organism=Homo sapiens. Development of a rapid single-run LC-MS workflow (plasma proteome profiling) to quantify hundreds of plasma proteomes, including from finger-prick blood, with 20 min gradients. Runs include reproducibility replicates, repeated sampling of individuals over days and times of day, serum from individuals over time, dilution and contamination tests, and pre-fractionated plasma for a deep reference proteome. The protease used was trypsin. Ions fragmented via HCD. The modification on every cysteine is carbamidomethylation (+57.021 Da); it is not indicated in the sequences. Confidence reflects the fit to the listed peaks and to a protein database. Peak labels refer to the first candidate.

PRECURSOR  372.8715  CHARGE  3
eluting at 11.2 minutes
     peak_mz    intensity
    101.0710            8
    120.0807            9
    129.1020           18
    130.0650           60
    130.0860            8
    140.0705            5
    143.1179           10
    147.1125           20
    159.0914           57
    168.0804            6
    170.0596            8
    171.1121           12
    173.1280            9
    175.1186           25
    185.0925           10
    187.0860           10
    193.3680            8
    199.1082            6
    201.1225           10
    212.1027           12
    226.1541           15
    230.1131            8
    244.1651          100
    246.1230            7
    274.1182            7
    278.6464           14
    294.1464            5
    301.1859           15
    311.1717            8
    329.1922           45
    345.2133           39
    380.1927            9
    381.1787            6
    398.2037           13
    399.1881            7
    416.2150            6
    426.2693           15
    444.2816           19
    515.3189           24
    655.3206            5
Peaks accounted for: 147.1125 -> y1 +K, 244.1651 -> y2 +P, 345.2133 -> y3 +T, 444.2816 -> y4 +V, 515.3189 -> y5 +A, 230.1131 -> b2 +QT, 416.2150 -> b4 +VS, 129.1020 -> y1-H2O, 130.0860 -> y1-NH3, 226.1541 -> y2-H2O, 426.2693 -> y4-H2O, 212.1027 -> b2-H2O, 311.1717 -> b3-H2O, 398.2037 -> b4-H2O, 399.1881 -> b4-NH3, 655.3206 -> b6-H2O, 101.0710 -> a1, 301.1859 -> a3, 143.1179 -> int. AV-CO, 171.1121 -> int. AV, 173.1280 -> int. TV-CO, 199.1082 -> int. TP, 201.1225 -> int. TV, 246.1230 -> int. SW-CO, 274.1182 -> int. SW, 159.0914 -> immonium W
Peptide: QTVSWAVTPK, probability 99%
Theoretical neutral mass: 1115.5975 Da
Taxon: Homo sapiens
Precursor neutral mass: 1115.593 Da